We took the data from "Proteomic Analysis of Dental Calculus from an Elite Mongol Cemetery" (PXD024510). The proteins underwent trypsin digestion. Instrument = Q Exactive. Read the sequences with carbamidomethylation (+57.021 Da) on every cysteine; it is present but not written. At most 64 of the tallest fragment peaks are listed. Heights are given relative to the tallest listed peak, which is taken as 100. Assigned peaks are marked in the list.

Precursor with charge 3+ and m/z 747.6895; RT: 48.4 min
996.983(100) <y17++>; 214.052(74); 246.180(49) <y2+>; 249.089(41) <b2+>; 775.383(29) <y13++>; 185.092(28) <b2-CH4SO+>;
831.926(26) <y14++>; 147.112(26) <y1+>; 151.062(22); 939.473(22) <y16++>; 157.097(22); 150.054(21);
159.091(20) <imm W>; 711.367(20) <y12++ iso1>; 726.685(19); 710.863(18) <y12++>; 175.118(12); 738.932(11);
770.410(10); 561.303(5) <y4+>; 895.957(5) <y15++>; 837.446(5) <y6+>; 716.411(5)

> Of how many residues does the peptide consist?
It has 19 residues.

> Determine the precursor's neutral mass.
The value is 2240.047 Da, the product of (m/z − 1.00728) and 3.

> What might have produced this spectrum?
TM(+15.99)DSQIEGRPSADYLWEVK - 0.99

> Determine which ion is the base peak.
The ion y17++ gives the peak at m/z 996.983; it corresponds to the last 17 residues (DSQIEGRPSADYLWEVK), charge 2+.